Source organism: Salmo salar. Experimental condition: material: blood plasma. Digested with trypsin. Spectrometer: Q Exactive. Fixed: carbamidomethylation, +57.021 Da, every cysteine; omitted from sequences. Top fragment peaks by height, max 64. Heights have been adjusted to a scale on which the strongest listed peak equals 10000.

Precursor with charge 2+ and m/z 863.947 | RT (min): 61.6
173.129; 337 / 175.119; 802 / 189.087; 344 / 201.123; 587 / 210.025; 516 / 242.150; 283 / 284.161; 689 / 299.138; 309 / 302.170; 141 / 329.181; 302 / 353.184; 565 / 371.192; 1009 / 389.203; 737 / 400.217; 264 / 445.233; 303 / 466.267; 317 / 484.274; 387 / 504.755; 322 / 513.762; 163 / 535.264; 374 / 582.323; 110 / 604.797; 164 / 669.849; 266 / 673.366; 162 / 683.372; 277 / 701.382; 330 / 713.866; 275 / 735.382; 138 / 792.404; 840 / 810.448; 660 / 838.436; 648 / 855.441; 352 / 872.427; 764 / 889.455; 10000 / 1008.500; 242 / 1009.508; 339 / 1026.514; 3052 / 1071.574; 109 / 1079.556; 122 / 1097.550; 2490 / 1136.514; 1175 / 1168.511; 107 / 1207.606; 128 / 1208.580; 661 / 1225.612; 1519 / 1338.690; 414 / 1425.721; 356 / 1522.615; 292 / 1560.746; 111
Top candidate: TSLSLQAHPGSLCSLR (99%)
Formula: C72H123N23O24S; Monoisotopic mass: 1725.8832 Da; Share of listed intensity explained: 87%; Observed mass: 1725.879 Da
Ion assignments: y8 (889.455), y9 (1026.514), y10 (1097.550), y11 (1225.612), b4-H2O (371.192), y7 (792.404), y1 (175.119), y8-NH3 (872.427), b4 (389.203), b3-H2O (284.161), y11-NH3 (1208.580), a8 (810.448), b8 (838.436), internal SL (201.123), y12 (1338.690), b5-H2O (484.274), y4 (535.264), y13 (1425.721), prec-NH3++ (855.441), b2 (189.087), internal SL-CO (173.129), b7 (701.382), y9-H2O++ (504.755), y8++ (445.233), internal SLQ (329.181), internal LQ (242.150), b7-H2O (683.372), y12++ (669.849), internal SLQA (400.217), y9-H2O (1008.500), y11-NH3++ (604.797), y9++ (513.762), b3 (302.170), y6 (735.382), y11-H2O (1207.606), b11 (1079.556)